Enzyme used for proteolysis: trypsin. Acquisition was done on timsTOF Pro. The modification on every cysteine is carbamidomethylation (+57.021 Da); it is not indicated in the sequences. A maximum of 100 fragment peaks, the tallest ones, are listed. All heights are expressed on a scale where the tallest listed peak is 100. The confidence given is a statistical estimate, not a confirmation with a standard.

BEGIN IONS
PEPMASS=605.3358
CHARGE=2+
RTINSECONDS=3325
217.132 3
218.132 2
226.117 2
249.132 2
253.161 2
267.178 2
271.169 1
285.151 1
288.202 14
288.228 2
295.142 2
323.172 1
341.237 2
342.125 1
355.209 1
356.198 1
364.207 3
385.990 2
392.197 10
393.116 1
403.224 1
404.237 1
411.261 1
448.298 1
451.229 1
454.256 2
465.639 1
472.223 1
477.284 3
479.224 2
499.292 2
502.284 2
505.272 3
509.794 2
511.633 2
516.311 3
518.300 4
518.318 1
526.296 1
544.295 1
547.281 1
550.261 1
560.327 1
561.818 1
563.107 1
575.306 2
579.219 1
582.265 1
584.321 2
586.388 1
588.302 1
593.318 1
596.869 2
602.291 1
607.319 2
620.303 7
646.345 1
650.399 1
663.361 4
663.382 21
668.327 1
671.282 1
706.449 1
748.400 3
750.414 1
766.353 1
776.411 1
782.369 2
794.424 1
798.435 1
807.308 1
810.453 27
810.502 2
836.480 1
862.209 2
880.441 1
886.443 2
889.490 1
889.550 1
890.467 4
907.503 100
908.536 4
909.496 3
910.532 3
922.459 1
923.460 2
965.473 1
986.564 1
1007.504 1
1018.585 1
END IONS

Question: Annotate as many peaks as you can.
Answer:
288.202	y(2)+
403.224	y(3)+
516.311	y(4)+
663.382	y(5)+
810.453	y(6)+
907.503	y(7)+
454.256	y(7)++
518.300	y(8)++
561.818	y(9)++
547.281	b(5)+
922.459	b(8)+
499.292	y(4)-NH3+
646.345	y(5)-NH3+
889.490	y(7)-H2O+
890.467	y(7)-NH3+
1018.585	y(8)-NH3+
509.794	y(8)-NH3++
285.151	b(3)-H2O+
295.142	int(FF)
392.197	int(PFF)
620.303	int(PFFID)

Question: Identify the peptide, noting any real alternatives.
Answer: SSKPFFIDLR
Probability: 99%
Alternatives: none

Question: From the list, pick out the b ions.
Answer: b5 and b8.

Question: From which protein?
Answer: Complement C3-like (LOC113065133, A0A6P6M5W1, Carassius auratus), residues 887 to 896 (other genes whose proteins hold it: 1).

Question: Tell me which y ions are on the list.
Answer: y2, y3, y4, y5, y6, y7, y8 and y9.

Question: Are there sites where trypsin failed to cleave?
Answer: No, none.